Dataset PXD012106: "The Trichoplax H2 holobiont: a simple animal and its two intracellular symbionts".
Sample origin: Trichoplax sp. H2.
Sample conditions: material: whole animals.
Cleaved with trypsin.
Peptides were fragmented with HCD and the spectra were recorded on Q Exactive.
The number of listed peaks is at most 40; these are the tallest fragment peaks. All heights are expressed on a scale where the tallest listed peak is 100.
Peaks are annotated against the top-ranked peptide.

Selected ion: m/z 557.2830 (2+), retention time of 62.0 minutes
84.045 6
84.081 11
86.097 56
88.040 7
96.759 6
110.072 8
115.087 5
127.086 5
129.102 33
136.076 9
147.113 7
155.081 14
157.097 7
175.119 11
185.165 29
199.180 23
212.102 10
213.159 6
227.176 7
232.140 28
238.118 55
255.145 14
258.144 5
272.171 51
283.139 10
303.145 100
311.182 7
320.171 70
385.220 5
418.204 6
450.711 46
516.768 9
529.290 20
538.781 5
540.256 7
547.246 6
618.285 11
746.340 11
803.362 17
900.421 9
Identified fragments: 175.119 (y1 +R) | 272.171 (y2 +P) | 227.176 (b2 +II) | 255.145 (y2-NH3) | 199.180 (a2) | 84.045 (E-H2O immonium) | 86.097 (L/I immonium) | 88.040 (D immonium)
Top hit: IINAEGEDPR (90%)
Modifications: none | Formula: C46H76N14O18 | Precursor error: +4.7 ppm | Matched intensity: 23% | Backbone bonds with an ion: 3 of 9 | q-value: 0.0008 | Protein match: 26S proteasome regulatory subunit 7 (TRIADDRAFT_37893, B3S088) | Residues: 102-111 | Precursor neutral mass: 1112.551 Da | Residues the ladder does not order: N3-D8